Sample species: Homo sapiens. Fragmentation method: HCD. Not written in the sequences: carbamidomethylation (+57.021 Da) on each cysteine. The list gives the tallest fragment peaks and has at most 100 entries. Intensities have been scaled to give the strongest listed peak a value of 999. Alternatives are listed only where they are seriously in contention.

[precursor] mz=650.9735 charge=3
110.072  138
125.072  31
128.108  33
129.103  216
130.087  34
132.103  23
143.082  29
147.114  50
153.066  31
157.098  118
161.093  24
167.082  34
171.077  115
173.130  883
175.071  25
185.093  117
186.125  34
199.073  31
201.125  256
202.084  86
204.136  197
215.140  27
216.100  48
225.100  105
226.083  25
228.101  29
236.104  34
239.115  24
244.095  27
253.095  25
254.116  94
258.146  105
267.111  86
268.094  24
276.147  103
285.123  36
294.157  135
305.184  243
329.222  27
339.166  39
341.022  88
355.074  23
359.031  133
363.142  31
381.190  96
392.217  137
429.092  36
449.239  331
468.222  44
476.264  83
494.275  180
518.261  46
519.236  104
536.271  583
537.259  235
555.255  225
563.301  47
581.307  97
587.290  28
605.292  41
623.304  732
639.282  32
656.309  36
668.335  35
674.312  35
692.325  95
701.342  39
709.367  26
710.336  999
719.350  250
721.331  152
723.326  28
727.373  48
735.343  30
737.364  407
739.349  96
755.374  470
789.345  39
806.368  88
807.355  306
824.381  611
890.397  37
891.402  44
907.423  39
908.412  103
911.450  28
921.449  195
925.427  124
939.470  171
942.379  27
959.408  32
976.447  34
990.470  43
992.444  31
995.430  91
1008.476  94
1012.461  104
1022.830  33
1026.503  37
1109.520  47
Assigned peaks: 110.072: immonium H | 129.103: y(1)-H2O | 130.087: y(1)-NH3 | 147.114: y(1) | 157.098: int. VG | 167.082: int. SP-H2O | 173.130: a(2) | 175.071: int. SS | 185.093: int. SP | 186.125: y(2)-H2O | 201.125: b(2) | 202.084: int. NS | 204.136: y(2) | 216.100: int. TN | 225.100: int. HS | 258.146: b(3) | 294.157: int. GVH | 305.184: y(3) | 381.190: int. GVHS | 392.217: y(4) | 449.239: y(5) | 476.264: b(5)-H2O | 494.275: b(5) | 518.261: y(6)-H2O | 536.271: y(6) | 563.301: b(6)-H2O | 581.307: b(6) | 605.292: y(7)-H2O | 623.304: y(7) | 668.335: b(7) | 692.325: y(8)-H2O | 710.336: y(8) | 727.373: a(8) | 737.364: b(8)-H2O | 755.374: b(8) | 789.345: y(17)-NH3^2 | 806.368: y(9)-H2O | 807.355: y(9)-NH3 | 824.381: y(9) | 907.423: y(10)-H2O | 921.449: b(10)-H2O | 925.427: y(10) | 995.430: y(11)-NH3 | 1008.476: b(11)-H2O | 1012.461: y(11) | 1109.520: b(12)-H2O
Top hit: TVGVHSSSPSSTNSSSGSTGK [very strong]
Mods: none
Formula: C76H127N25O35
Monoisotopic mass: 1949.8926 Da
Cleavages seen: 17 of 20
Species: Homo sapiens
Neutral mass: 1949.899 Da
Stretches of unproven order: T1-V2, V4-H5, P9-S10